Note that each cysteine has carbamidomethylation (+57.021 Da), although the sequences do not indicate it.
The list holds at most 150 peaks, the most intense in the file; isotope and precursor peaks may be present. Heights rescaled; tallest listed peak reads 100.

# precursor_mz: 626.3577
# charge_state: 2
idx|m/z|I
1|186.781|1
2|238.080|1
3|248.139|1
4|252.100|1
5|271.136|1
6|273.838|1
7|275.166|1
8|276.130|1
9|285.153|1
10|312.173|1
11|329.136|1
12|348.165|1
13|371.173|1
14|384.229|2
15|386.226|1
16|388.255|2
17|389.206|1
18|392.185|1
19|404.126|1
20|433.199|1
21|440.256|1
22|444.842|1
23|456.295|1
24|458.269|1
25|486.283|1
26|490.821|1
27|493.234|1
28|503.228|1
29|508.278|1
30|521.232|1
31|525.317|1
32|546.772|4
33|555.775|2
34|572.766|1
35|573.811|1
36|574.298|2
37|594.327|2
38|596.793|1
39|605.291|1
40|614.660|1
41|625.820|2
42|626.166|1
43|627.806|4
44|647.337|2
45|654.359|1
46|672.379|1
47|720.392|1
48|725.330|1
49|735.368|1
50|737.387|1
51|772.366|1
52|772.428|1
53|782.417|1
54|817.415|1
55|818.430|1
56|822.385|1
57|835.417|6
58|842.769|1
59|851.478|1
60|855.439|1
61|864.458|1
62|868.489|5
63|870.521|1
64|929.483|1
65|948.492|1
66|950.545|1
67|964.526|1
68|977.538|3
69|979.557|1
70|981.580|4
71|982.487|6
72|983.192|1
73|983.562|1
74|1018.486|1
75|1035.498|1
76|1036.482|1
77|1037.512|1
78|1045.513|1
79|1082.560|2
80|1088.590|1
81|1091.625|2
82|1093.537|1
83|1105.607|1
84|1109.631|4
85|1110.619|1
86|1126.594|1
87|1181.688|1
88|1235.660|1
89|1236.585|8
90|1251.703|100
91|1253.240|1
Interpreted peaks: 275.166 y2; 388.255 y3; 525.317 y4; 654.359 y5; 868.489 y6; 981.580 y7; 1109.631 y8; 271.136 b3; 384.229 b4; 864.458 b7; 977.538 b8; 1105.607 b9; 1091.625 y8-H2O; 1251.703 p
Proposed sequence: AAQIK(hib)EHLQK
Confidence in the match: 0.35

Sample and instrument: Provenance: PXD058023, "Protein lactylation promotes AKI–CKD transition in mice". Source species: Mus musculus. Proteins were subjected to digestion with trypsin. The peptides were measured on timsTOF Pro. Note that fragments of known charge are reported as if singly charged.